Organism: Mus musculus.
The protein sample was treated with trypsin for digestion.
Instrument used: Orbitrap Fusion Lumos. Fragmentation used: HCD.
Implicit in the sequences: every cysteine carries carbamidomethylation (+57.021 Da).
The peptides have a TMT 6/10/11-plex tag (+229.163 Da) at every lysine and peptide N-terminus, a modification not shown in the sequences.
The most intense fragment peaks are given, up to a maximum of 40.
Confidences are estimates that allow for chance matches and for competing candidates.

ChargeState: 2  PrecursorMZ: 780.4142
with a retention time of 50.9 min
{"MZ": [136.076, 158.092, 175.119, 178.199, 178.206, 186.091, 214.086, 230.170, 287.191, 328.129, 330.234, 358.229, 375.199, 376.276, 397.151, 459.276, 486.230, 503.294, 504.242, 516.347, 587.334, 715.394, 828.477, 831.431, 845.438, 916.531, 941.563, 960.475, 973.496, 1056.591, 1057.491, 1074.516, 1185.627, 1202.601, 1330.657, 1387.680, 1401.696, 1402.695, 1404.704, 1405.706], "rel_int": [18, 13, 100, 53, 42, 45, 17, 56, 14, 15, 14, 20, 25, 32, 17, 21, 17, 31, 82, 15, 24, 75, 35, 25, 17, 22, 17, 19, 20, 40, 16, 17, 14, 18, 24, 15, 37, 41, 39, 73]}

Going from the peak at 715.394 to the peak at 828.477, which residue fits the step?
The observed gap, 113.083, agrees with the residue mass of leucine or isoleucine (L/I), 113.084.

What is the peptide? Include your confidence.
GATQQILDEAER (99%)

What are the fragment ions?
158.092 = y1-NH3, 175.119 = y1, 230.170 = tag ion, 287.191 = b1, 330.234 = a2, 358.229 = b2, 375.199 = y3, 459.276 = b3, 486.230 = y4-H2O, 504.242 = y4, 587.334 = b4, 715.394 = b5, 828.477 = b6, 845.438 = y7, 941.563 = b7, 973.496 = y8, 1056.591 = b8, 1185.627 = b9, 1202.601 = y10

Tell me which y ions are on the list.
y1, y3, y4, y7, y8 and y10.

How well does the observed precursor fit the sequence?
Error in ppm: -1.0 (calculated m/z 780.4150).

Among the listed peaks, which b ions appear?
b1, b2, b3, b4, b5, b6, b7, b8 and b9.